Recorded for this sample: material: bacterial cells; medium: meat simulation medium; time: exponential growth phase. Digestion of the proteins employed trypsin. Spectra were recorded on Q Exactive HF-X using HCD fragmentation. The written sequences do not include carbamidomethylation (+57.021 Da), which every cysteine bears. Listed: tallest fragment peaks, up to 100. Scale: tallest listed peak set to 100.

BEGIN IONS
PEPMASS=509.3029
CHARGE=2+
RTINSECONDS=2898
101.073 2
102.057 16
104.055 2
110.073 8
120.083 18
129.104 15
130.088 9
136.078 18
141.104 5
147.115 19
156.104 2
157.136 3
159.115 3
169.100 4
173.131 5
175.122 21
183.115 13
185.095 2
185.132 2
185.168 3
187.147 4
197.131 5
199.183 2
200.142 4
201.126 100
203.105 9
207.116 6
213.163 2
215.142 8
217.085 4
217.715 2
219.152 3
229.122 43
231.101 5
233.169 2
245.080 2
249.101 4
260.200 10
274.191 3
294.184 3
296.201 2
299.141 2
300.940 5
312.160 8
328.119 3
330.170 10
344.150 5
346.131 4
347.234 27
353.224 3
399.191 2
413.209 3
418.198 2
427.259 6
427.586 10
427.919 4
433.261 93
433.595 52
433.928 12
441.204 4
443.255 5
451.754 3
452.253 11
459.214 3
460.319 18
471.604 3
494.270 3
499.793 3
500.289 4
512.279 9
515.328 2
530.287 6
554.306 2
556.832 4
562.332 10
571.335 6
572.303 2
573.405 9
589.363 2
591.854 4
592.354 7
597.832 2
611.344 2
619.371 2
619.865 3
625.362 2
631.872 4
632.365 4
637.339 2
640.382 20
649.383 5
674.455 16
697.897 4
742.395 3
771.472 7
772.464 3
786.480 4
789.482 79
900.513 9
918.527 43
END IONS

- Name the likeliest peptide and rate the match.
  * VEDTLLSLK, probability 0.99

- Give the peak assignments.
  y1: 147.115
y2: 260.200
y3: 347.234
y4: 460.319
y5: 573.405
y6: 674.455
y7: 789.482
y8: 918.527
b2: 229.122
b3: 344.150
y1-18: 129.104
y1-17: 130.088
y7-18: 771.472
y8-18: 900.513
a2: 201.126
int. TL-28: 187.147
int. TL-18: 197.131
int. TL: 215.142
int. DT: 217.085
int. ED: 245.080
int. DTL-18: 312.160
int. EDT-18: 328.119
int. DTL: 330.170
int. EDT: 346.131
int. DTLL: 443.255
int. EDTL: 459.214
imm E: 102.057

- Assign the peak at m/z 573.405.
  Peak m/z 573.405 -> y5: the last 5 residues (LLSLK), charge 1+.

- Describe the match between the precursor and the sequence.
  Theoretical m/z = 509.2950, thus error = +15.6 ppm.

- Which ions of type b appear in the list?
  b2 and b3.

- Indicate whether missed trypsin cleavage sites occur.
  It has none.